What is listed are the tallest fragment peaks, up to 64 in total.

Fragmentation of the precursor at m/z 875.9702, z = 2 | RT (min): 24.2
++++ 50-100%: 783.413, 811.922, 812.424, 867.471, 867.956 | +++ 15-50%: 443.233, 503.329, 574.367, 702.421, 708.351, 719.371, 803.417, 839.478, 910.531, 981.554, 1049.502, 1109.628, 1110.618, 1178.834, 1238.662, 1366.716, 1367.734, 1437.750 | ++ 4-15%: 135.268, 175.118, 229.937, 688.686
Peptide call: GKAQQEQAAHQASLRK (0.98)
Mods: none
Precursor error: +1.4 ppm
Intensity explained: 46%
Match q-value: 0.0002
Protein match: Transforming acidic coiled-coil-containing protein 2 (TACC2, O95359)
Position in protein: 2897-2912
Residues whose order the peaks leave open: G1-K2, A3-Q4, S13-K16
Peaks accounted for: 503.33 = y4, 574.37 = y5, 702.42 = y6, 783.41 = y14 2+, 839.48 = y7, 867.47 = p-NH3 2+, 910.53 = y8, 981.55 = y9, 1049.50 = b10, 1109.63 = y10, 1238.66 = y11, 1366.72 = y12

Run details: Species in the dataset: Homo sapiens and Mus musculus. Proteins were proteolysed with trypsin. MS instrument: Q Exactive.